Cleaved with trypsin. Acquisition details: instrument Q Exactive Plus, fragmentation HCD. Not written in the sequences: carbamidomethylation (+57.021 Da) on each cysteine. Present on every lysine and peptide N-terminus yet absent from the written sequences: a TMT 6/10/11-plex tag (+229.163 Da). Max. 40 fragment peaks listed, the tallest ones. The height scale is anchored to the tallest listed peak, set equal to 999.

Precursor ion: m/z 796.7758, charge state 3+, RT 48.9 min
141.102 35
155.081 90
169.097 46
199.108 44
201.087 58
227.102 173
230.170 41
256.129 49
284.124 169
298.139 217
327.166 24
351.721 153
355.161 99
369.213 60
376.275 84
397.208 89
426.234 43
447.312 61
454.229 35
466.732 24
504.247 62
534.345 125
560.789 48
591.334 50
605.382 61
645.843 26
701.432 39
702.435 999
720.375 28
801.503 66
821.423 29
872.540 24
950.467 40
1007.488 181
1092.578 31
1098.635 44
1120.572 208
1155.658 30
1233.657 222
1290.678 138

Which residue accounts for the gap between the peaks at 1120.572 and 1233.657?
Spacing 113.085 -> leucine or isoleucine (L/I), residue mass 113.084.

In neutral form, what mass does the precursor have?
2387.306 Da, which is the difference m/z − 1.00728 multiplied by 3.

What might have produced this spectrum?
FVDETEGLLGPEAVPASAK
Est. probability: 0.99
Next best: none found

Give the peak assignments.
mz,ion
376.275,y1+
447.312,y2+
534.345,y3+
605.382,y4+
702.435,y5+
351.721,y5++
801.503,y6+
872.540,y7+
1098.635,y9+
1155.658,y10+
591.334,b3+
720.375,b4+
821.423,b5+
950.467,b6+
1007.488,b7+
1120.572,b8+
1233.657,b9+
1290.678,b10+
1092.578,a8+
141.102,internal PA-CO
155.081,internal GP
169.097,internal PA
199.108,internal PE-CO
201.087,internal EA
227.102,internal PE
256.129,internal PAS
284.124,internal GPE
298.139,internal PEA
327.166,internal PASA
355.161,internal GPEA
397.208,internal LGPE
230.170,intact tag